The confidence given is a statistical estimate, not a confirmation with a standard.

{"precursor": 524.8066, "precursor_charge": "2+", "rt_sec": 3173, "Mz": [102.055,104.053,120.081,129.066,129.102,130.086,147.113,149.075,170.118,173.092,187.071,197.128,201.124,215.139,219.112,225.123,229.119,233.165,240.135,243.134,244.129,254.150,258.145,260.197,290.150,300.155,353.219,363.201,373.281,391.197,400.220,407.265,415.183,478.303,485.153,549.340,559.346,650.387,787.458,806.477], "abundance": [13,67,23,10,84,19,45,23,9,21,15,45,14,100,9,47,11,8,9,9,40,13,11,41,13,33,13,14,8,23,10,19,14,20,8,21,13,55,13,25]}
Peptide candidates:
#1 ELGVTAAFIK: firm, 99%
Formula: C49H81N11O14
Explained intensity: 70%
Bonds covered: 8 of 9
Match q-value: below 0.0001
Protein: Citrate lyase acyl carrier protein (citD, A0A0B7GXZ5)
Residues whose order the peaks leave open: E1-L2
Assignments: 147.113: y1 +K, 260.197: y2 +I, 407.265: y3 +F, 478.303: y4 +A, 549.340: y5 +A, 650.387: y6 +T, 806.477: y8 +GV, 243.134: b2 +EL, 300.155: b3 +G, 129.102: y1-H2O, 130.086: y1-NH3, 225.123: b2-H2O, 102.055: a1, 215.139: a2, 173.092: internal TA, 201.124: internal VT, 219.112: internal AF, 240.135: internal GVT-H2O, 244.129: internal TAA, 258.145: internal GVT, 290.150: internal AAF, 391.197: internal TAAF, 120.081: F immonium

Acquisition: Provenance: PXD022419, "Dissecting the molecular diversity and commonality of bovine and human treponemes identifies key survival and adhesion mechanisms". The sample: material: cell pellet. Digestion: trypsin. Data acquired on Q Exactive.